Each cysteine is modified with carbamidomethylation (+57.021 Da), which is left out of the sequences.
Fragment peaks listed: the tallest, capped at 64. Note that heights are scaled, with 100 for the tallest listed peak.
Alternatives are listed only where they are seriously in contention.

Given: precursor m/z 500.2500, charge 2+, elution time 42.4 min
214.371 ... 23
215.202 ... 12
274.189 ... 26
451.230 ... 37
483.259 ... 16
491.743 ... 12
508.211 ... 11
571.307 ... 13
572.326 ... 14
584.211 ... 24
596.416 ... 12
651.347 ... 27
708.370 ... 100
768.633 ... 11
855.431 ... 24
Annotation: 451.230 -> y3 +FER; 651.347 -> y4 +K[Lactyl]; 708.370 -> y5 +G; 855.431 -> y6 +F; 491.743 -> precursor-NH3^2
Interpretation: SGFGK[Lactyl]FER [75%]

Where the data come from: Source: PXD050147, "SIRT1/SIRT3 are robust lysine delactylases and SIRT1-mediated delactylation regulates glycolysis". The analysed material came from Homo sapiens. Experimental condition: strain: HepG2; material: cells; health: hepatoblastoma; genotype: SIRT1 knockout; extract: lysine lactylation peptide enrichment (pan anti-Kla). The sample was digested using trypsin. Acquisition details: instrument Q Exactive HF, fragmentation HCD.